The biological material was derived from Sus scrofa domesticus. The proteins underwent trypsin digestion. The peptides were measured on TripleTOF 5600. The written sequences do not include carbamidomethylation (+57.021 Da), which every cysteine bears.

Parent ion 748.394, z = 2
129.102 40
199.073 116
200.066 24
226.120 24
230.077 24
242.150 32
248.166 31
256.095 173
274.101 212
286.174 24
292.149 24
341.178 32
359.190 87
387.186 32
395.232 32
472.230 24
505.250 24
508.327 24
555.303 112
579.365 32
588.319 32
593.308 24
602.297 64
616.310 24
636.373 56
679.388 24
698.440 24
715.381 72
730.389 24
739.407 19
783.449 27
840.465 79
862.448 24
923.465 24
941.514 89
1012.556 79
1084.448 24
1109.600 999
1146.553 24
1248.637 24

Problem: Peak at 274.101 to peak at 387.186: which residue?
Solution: The distance between the peaks is 113.085, which fits the residue mass of leucine or isoleucine (L/I), 113.084.

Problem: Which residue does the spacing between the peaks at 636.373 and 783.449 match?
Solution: A gap of 147.076 fits phenylalanine (F), residue mass 147.068.

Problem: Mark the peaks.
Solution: {"y3 +FTK": 395.232, "y6 +GAL": 636.373, "y7 +F": 783.449, "y8 +G": 840.465, "y9 +T": 941.514, "y10 +A": 1012.556, "y11 +P": 1109.600, "y11++": 555.303, "b3 +DTG": 274.101, "b4 +L": 387.186, "b13": 1248.637, "y1-H2O": 129.102, "b2-H2O": 199.073, "b3-H2O": 256.095, "internal GAL": 242.150}

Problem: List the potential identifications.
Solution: DTGLPATGFGALFTK 99%

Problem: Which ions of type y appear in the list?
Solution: y3, y6, y7, y8, y9, y10 and y11.